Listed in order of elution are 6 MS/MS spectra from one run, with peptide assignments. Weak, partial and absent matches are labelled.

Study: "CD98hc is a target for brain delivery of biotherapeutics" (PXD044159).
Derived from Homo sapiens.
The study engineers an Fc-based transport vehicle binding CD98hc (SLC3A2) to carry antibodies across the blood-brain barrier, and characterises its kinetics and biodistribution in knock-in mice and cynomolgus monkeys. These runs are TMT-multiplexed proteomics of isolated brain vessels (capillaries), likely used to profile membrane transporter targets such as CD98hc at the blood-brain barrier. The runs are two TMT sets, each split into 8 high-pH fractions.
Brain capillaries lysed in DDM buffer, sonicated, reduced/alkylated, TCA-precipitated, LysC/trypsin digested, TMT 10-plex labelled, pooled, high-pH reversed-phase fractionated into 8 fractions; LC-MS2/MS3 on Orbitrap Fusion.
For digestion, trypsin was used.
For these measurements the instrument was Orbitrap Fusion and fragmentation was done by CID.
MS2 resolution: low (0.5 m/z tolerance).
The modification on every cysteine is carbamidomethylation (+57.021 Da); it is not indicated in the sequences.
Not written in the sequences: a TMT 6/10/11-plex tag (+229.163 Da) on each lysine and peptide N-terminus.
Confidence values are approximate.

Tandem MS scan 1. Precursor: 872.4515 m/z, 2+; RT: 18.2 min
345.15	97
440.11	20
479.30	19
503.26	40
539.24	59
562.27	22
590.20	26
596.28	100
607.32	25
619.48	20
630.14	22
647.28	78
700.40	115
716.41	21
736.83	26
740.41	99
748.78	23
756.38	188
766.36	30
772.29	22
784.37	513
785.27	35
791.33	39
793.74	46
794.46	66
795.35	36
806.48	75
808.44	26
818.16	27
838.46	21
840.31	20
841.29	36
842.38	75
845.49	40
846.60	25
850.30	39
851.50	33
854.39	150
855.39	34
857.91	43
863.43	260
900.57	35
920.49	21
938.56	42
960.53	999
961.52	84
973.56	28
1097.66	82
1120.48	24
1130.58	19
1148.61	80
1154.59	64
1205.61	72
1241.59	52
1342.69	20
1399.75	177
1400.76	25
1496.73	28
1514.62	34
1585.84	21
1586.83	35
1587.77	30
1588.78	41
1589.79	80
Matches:
* DGTSGHPGPIGPP(ox)GPR, probability 0.70
Ions assigned: 960.53 -> y(10)+, 784.37 -> b(6)+, 863.43 -> y(9)+ or b(7)-H2O+, 756.38 -> a(6)+, 1399.75 -> y(15)+, 700.40 -> y(15)++, 596.28 -> y(6)+, 345.15 -> b(1)+, 961.52 -> y(10)+ iso1, 1097.66 -> y(11)+, 1148.61 -> b(10)+, 647.28 -> b(5)+, 806.48 -> y(8)+, 1205.61 -> b(11)+, 1154.59 -> y(12)+, 539.24 -> y(5)+, 1241.59 -> y(13)+, 938.56 -> b(8)+, 845.49 -> y(9)-H2O+, 503.26 -> b(3)+, 785.27 -> b(6)+ iso1, 766.36 -> b(6)-H2O+, 590.20 -> b(4)+, 1400.76 -> y(15)+ iso1, 846.60 -> y(9)-H2O+ iso1, 562.27 -> a(4)+, 920.49 -> b(8)-H2O+, 1342.69 -> y(14)+, 1130.58 -> b(10)-H2O+

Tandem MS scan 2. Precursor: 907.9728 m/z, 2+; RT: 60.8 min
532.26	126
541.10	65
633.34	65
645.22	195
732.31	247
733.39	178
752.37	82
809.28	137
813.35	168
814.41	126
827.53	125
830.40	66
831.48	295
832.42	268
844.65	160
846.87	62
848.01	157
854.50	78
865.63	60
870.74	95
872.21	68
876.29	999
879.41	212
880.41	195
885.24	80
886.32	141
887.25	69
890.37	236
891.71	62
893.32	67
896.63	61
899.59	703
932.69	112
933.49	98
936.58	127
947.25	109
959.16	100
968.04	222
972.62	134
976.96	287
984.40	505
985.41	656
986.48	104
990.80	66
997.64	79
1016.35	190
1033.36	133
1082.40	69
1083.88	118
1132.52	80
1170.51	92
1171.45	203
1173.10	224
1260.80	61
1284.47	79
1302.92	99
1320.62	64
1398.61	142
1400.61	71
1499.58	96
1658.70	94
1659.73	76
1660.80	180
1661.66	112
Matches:
* STGGISVPGP(ox)M(ox)GPSGPR, probability 0.15
* STGGISVPGPM(ox)GP(ox)SGPR, probability 0.10
* STGGISVPGPM(ox)GPSGP(ox)R, probability 0.10
Same sequence; the site is what is uncertain.
Ions assigned (top candidate): 985.41 -> b(9)+, 984.40 -> y(10)+, 831.48 -> b(7)+, 732.31 -> b(6)+, 645.22 -> b(5)+, 813.35 -> b(7)-H2O+, 532.26 -> b(4)+, 986.48 -> b(9)+ iso1, 1170.51 -> y(12)+, 1284.47 -> b(12)-H2O+, 830.40 -> y(8)+, 633.34 -> y(13)-H2O++

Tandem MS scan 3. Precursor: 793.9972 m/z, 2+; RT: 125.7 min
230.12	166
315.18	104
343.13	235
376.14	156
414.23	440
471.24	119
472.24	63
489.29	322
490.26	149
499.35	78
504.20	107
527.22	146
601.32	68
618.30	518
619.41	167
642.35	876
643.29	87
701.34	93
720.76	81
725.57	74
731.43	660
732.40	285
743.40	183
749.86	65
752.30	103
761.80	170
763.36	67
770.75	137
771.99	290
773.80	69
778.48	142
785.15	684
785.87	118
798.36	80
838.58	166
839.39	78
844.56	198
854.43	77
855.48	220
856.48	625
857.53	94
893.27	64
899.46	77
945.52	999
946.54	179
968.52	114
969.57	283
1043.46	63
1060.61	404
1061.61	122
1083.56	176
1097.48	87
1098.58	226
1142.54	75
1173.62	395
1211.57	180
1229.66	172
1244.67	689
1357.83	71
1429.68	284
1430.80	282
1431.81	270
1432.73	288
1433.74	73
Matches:
* IAIDTIINQK, probability 0.99
Ions assigned: 945.52 -> y(6)+, 642.35 -> b(4)+, 1244.67 -> y(9)+, 785.15 -> precursor-H2O++, 731.43 -> y(4)+, 856.48 -> b(6)+, 618.30 -> y(3)+, 414.23 -> b(2)+, 1060.61 -> y(7)+, 1173.62 -> y(8)+, 732.40 -> y(4)+ iso1, 969.57 -> b(7)+, 343.13 -> b(1)+, 844.56 -> y(5)+, 743.40 -> b(5)+, 1211.57 -> b(9)+, 946.54 -> y(6)+ iso1, 1083.56 -> b(8)+, 619.41 -> y(3)+ iso1, 376.14 -> y(1)+, 527.22 -> b(3)+, 1061.61 -> y(7)+ iso1, 504.20 -> y(2)+, 315.18 -> a(1)+, 857.53 -> b(6)+ iso1, 643.29 -> b(4)+ iso1, 499.35 -> a(3)+, 725.57 -> b(5)-H2O+, 601.32 -> y(3)-NH3+, 1043.46 -> y(7)-NH3+

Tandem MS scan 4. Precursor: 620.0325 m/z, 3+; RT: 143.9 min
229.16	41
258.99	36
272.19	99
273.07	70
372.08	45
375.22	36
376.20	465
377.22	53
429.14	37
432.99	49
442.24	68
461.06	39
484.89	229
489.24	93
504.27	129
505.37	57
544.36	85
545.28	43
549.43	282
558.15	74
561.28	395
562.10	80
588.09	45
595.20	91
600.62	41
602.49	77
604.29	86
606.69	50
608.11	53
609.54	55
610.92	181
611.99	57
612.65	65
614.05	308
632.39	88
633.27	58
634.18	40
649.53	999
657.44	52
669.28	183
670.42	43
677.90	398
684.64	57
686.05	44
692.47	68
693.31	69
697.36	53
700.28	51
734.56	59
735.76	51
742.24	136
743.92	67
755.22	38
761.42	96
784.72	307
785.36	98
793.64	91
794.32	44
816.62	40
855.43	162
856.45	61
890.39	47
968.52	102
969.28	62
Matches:
* VIAGVWLEEAGQK, probability 0.99
Ions assigned: 649.53 -> b(10)++, 376.20 -> y(1)+, 677.90 -> b(11)++, 561.28 -> y(3)+, 549.43 -> b(8)++, 484.89 -> b(7)++, 669.28 -> b(5)+, 855.43 -> b(6)+, 742.24 -> b(12)++, 504.27 -> y(2)+, 968.52 -> b(7)+, 761.42 -> y(5)+, 595.20 -> y(8)++, 632.39 -> y(4)+, 544.36 -> y(3)-NH3+, 562.10 -> y(3)+ iso1, 442.24 -> b(2)+, 856.45 -> b(6)+ iso1, 505.37 -> y(2)+ iso1, 377.22 -> y(1)+ iso1, 890.39 -> y(6)+, 670.42 -> b(5)+ iso1

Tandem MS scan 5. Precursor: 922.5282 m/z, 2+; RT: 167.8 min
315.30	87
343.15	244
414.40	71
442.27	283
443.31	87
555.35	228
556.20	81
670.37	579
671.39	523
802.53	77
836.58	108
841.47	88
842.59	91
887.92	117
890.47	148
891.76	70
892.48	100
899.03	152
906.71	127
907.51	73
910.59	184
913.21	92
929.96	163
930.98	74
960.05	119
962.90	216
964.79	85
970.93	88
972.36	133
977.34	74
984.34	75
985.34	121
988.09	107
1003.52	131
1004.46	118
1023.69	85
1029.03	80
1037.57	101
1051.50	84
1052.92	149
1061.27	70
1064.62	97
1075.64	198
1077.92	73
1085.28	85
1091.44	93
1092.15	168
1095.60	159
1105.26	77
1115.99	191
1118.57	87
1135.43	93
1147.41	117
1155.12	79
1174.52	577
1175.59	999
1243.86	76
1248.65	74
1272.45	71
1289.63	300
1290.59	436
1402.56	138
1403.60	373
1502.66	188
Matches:
* LVIN(deam)GNPITIFQER, probability 0.98
Ions assigned: 670.37 -> b(4)+, 1174.52 -> y(10)+, 1289.63 -> y(11)+, 442.27 -> b(2)+, 343.15 -> b(1)+, 555.35 -> b(3)+, 1402.56 -> y(12)+, 1003.52 -> y(8)+, 841.47 -> b(6)+, 443.31 -> b(2)+ iso1, 315.30 -> a(1)+, 1051.50 -> b(8)+, 556.20 -> b(3)+ iso1, 1248.65 -> b(10)-NH3+, 1272.45 -> y(11)-NH3+, 414.40 -> a(2)+

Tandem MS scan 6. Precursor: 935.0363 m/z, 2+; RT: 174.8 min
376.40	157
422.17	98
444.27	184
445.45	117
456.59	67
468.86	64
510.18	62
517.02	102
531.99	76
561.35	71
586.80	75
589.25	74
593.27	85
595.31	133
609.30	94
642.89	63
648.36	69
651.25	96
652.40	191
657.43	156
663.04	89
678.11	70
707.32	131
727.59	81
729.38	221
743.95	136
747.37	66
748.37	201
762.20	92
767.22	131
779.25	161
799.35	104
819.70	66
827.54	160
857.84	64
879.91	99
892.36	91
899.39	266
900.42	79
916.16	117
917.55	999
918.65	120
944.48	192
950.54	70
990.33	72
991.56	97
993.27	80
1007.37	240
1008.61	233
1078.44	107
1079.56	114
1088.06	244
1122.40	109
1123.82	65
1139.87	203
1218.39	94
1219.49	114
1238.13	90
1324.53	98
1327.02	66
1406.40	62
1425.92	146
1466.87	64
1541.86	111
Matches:
* VDFSLAGALN(deam)AGFK, probability 0.55
Ions assigned: 748.37 -> y(5)-H2O+, 444.27 -> b(2)+, 376.40 -> y(1)+, 1425.92 -> y(12)+, 1078.44 -> y(9)+, 651.25 -> y(4)+, 950.54 -> y(7)+